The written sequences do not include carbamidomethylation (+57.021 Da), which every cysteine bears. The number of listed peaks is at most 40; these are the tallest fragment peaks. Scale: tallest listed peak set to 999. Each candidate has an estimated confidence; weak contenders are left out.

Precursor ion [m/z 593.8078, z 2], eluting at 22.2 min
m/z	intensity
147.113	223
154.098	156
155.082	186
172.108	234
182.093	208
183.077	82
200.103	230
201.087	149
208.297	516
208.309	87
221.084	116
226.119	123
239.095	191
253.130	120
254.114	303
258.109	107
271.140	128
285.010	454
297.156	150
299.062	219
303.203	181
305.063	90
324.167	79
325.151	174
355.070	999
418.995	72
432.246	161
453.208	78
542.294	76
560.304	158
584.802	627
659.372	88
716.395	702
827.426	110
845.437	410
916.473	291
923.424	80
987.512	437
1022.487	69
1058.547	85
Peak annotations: y1 +K = 147.113 | y3 +GV = 303.203 | y4 +E = 432.246 | y5 +Q = 560.304 | y6 +V = 659.372 | y7 +G = 716.395 | y8 +E = 845.437 | y9 +A = 916.473 | y10 +A = 987.512 | y11 +A = 1058.547 | b2 +QA = 200.103 | b3 +A = 271.140 | y5-H2O = 542.294 | y8-H2O = 827.426 | b2-H2O = 182.093 | b2-NH3 = 183.077 | b3-H2O = 253.130 | b3-NH3 = 254.114 | b4-H2O = 324.167 | b4-NH3 = 325.151 | b5-H2O = 453.208 | b10-H2O = 923.424 | b11-H2O = 1022.487 | a2 = 172.108 | precursor-H2O^2 = 584.802 | int(AE) = 201.087 | int(QE) = 258.109
Potential peptides:
1. QAAAEGVQEGVK	0.99
Modifications: none
Elemental formula: C49H83N15O19
Theoretical neutral mass: 1185.5990 Da
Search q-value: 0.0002
Protein: Unique cartilage matrix-associated protein (Ucma, Q14BU0)
Residues: 33-44
Neutral mass: 1185.601 Da

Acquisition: The sample was prepared from Mus musculus. Sample conditions: material: cerebrospinal fluid. The protease here was trypsin. Which instrument and fragmentation? Q Exactive HF and HCD.